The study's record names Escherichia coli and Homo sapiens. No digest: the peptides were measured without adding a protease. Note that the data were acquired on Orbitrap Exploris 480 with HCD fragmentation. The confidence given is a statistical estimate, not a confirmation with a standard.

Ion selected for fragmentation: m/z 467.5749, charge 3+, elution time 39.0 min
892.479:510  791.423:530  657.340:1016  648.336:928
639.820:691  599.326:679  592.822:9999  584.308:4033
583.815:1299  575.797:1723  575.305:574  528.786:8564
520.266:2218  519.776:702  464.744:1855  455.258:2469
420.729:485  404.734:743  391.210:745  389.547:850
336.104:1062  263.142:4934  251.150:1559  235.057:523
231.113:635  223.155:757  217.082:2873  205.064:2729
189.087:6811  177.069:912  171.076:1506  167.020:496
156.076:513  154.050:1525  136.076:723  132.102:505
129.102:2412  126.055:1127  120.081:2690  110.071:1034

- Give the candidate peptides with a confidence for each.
  SEQFTAMFRRK
Confidence in the match: 0.99

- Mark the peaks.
  m/z 120.081: immonium F
m/z 129.102: y1-H2O
m/z 189.087: a2
m/z 217.082: b2
m/z 404.734: y6++
m/z 455.258: y7++
m/z 583.815: y9-H2O++
m/z 584.308: y9-NH3++
m/z 592.822: y9++
m/z 648.336: y10-H2O++
m/z 657.340: y10++
m/z 892.479: y7-NH3

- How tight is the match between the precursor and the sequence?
  That is an error of -0.1 ppm, since the calculated m/z is 467.5750.

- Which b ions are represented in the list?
  b2.

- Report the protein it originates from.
  Tubulin beta-3 chain (TUBB3, Q13509, Homo sapiens), residues 382 to 392; the same sequence is also encoded elsewhere (other genes: 7).